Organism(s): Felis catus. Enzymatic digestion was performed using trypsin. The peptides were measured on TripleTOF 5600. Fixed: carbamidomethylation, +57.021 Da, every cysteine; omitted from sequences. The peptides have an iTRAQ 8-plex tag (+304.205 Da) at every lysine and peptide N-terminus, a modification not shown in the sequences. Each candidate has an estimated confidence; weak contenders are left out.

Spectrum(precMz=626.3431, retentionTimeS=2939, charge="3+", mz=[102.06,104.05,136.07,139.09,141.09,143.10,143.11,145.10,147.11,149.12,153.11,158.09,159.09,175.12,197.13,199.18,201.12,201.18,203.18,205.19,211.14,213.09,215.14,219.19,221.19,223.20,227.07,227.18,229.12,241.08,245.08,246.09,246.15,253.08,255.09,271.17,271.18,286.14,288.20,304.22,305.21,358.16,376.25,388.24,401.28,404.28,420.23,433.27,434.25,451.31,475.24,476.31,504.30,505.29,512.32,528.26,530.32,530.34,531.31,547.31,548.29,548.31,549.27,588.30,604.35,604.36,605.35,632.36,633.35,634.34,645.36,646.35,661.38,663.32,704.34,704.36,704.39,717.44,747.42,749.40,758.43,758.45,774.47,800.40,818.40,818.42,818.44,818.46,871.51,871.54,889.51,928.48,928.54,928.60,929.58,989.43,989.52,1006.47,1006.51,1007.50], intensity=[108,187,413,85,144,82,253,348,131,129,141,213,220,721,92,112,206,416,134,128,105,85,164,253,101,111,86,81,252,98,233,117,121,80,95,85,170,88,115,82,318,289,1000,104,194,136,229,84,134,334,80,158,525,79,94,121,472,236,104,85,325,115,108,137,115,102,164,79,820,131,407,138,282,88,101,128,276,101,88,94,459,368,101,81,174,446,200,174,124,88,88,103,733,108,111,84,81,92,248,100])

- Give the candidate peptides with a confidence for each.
  1) AQEANMGLLDEILR, probability 0.90

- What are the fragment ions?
  104.05 immonium M, 158.09 y1-NH3, 175.12 y1, 271.18 y2-NH3, 288.20 y2, 305.21 intact tag, 376.25 b1, 401.28 y3, 476.31 a2, 504.30 b2, 512.32 y4-H2O, 530.32 y4, 605.35 a3, 633.35 b3, 645.36 y5, 704.39 b4, 758.43 y6, 800.40 b5-H2O, 818.44 b5, 871.54 y7, 928.54 y8, 1006.51 b7

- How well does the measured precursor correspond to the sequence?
  By calculation the m/z is 626.3416, which means an error of +2.3 ppm.